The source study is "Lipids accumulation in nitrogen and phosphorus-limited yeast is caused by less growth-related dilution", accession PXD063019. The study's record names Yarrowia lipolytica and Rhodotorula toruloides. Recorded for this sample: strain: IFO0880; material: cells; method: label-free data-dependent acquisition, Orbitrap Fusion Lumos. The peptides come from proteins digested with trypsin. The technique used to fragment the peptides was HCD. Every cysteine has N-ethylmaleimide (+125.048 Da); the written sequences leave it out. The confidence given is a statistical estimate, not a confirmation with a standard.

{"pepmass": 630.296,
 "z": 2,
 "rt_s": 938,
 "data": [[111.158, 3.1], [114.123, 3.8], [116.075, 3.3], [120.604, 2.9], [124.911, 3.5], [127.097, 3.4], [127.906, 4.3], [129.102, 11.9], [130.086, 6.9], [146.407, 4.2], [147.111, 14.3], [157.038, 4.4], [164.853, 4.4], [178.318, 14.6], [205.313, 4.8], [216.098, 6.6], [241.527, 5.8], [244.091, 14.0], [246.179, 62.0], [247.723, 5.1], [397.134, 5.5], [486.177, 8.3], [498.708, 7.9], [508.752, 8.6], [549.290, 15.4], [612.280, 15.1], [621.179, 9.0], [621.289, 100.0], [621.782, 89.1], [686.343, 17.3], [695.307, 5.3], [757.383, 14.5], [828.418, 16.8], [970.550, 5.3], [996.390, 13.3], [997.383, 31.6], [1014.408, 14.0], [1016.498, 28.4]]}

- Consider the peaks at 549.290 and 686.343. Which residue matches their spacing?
  Between the peaks lies a gap of 137.053, matching histidine (H), for which the residue mass is 137.059.

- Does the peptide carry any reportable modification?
  None.

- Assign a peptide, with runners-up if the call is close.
  QDSTAAHTSDVK
ID confidence: confident, 99%
Other contenders: none close

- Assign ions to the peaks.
  y1	147.111
y2	246.179
y5	549.290
y6	686.343
y7	757.383
y8	828.418
y10	1016.498
y10++	508.752
b2	244.091
b10	1014.408
y1-H2O	129.102
y1-NH3	130.086
b5-NH3	486.177
b10-H2O	996.390
b10-NH3	997.383
b10-H2O++	498.708
a2	216.098
parent-H2O++	621.289
parent-NH3++	621.782

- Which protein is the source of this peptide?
  Pyridoxal phosphate phosphatase PHOSPHO2 (Rt10032_c04g1740, A0A511KBH6, Rhodotorula toruloides), residues 244 to 255 (other genes whose proteins hold it: 2).

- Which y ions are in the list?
  y1, y2, y5, y6, y7, y8 and y10.